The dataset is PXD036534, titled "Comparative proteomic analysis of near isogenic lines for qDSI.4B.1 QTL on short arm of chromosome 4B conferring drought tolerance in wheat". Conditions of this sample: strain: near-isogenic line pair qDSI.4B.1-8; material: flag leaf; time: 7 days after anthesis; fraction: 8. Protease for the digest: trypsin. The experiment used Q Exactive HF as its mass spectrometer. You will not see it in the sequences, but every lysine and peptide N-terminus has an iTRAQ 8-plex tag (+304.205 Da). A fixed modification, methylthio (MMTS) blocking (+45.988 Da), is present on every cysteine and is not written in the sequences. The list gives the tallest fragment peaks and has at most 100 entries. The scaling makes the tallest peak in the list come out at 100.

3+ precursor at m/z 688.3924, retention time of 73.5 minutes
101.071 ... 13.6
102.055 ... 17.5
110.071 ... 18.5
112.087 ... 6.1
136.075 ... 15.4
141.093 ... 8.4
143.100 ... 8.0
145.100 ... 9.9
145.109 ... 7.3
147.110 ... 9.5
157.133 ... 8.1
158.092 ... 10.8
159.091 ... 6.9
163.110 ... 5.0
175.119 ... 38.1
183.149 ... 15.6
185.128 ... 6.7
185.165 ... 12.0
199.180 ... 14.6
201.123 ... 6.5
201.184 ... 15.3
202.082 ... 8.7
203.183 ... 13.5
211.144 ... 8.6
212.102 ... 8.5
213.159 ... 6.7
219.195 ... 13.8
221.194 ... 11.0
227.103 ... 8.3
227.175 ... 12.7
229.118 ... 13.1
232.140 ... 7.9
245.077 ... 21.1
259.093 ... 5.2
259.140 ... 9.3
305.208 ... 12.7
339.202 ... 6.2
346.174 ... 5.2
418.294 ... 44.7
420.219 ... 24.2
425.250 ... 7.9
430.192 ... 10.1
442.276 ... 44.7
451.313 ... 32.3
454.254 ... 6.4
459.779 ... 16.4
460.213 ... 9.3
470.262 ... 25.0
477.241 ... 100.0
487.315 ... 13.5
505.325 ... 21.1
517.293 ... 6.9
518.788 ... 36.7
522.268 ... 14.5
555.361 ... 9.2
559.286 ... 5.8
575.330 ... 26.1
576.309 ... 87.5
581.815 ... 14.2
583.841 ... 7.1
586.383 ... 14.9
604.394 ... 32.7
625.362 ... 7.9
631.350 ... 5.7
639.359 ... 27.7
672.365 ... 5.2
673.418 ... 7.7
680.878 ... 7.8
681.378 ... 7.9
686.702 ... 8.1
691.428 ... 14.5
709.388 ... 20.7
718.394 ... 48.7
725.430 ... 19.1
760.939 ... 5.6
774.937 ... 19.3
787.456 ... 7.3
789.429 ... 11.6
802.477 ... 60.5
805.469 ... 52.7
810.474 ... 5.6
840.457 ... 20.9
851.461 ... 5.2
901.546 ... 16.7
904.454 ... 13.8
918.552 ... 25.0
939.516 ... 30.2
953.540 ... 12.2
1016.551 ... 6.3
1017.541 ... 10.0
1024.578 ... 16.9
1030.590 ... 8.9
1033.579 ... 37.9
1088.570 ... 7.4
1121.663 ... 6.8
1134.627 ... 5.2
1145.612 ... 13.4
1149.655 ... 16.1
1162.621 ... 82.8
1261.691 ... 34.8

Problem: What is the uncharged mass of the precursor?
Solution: Result 2062.155 Da; calc: (m/z − 1.00728) × 3.

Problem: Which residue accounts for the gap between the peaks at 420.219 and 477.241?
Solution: The residue matching the gap of 57.022 is glycine (G), residue mass 57.021.

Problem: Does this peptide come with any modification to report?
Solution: No, nothing to report.

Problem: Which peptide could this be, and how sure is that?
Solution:
* LSVSNLDEVILVGGSTR (confident, 99%)

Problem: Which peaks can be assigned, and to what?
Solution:
102.055: E immonium
112.087: R-NH3 immonium
158.092: y1-NH3
175.119: y1
185.165: internal-VI-CO
199.180: internal-IL-CO
201.123: internal-LD-CO
202.082: internal-SN
213.159: internal-VI
227.175: internal-IL
229.118: internal-LD
245.077: internal-DE
259.140: y2-NH3
346.174: y3-NH3
418.294: b1
420.219: y4
430.192: internal-SNLD
460.213: y5-NH3
477.241: y5
487.315: b2-H2O
505.325: b2
559.286: y6-NH3
576.309: y6
586.383: b3-H2O
604.394: b3
672.365: y7-NH3
673.418: b4-H2O
691.428: b4
787.456: b5-H2O
802.477: y8
805.469: b5
901.546: y9
918.552: b6
1016.551: b7-NH3
1030.590: y10
1033.579: b7
1134.627: a8
1145.612: y11
1162.621: b8
1261.691: b9

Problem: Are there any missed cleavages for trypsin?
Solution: There are none.

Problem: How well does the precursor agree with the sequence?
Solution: Taking 688.3932 as the calculated m/z, the error equals -1.1 ppm.